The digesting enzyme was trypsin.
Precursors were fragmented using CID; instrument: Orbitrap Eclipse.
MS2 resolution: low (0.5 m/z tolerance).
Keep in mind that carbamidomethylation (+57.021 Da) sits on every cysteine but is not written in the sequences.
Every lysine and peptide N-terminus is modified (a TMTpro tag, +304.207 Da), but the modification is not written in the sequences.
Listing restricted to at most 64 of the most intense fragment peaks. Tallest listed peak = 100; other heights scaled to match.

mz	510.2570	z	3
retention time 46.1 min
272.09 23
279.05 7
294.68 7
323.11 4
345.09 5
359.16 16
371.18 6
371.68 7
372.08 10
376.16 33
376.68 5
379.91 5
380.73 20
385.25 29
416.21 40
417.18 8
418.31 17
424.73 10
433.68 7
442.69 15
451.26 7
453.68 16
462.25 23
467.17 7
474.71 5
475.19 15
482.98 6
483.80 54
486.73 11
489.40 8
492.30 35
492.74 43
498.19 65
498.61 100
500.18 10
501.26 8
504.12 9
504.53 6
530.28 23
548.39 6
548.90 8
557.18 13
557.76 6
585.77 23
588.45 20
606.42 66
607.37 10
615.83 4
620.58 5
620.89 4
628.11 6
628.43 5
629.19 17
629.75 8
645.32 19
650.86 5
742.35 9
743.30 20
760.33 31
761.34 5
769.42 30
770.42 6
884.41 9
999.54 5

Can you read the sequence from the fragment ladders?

The precursor appears at m/z 510.2570 with charge 3+; its neutral mass is 1527.749 Da.

y series read C-terminus first; origin at water plus a proton (19.018):
y2 272.09: +253.07 = a gap that could be P + R
y3 359.16: +87.07 = S
y4 416.21: +57.05 = G
y5 530.28: +114.07 = N
y6 645.32: +115.04 = D
y7 760.33: +115.01 = D
Step from the final y ion to the whole peptide (MH+): 768.43 = an unread stretch

b series (read from the N-terminus; start 1.007, a proton):
b1 418.31: +417.30 = L/I with the terminal +304.21
b3 606.42: +188.11 = a gap that could be G + M, or S + T
b4 769.42: +163.00 = Y
b5 884.41: +114.99 = D
b6 999.54: +115.13 = D

Sequence with mass gaps: L[gap 188.11]YDDNGS[gap 253.07]. L stands for leucine or isoleucine, which have the same mass.

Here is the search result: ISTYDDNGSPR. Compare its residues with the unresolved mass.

ST accounts for the 188.11 gap (calc. 188.080).
PR accounts for the 253.07 gap (calc. 253.154).
Calculated mass 1527.749 Da; observed 1527.749 Da.

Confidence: 99%
What each peak is: {"y2 +PR": 272.09, "y3 +S": 359.16, "y4 +G": 416.21, "y5 +N": 530.28, "y6 +D": 645.32, "y6^2": 323.11, "y7 +D": 760.33, "y7^2": 380.73, "y8^2 +Y": 462.25, "b1 +I": 418.31, "b3 +ST": 606.42, "b4 +Y": 769.42, "b5 +D": 884.41, "b5^2": 442.69, "b6 +D": 999.54, "b6^2": 500.18, "b7^2 +N": 557.18, "b8^2 +G": 585.77, "b9^2 +S": 629.19, "y7-H2O": 742.35, "y7-NH3": 743.30, "y7-H2O^2": 371.68, "b3-H2O": 588.45, "y4 iso1": 417.18, "b3 iso1": 607.37, "y7 iso1": 761.34, "b4 iso1": 770.42}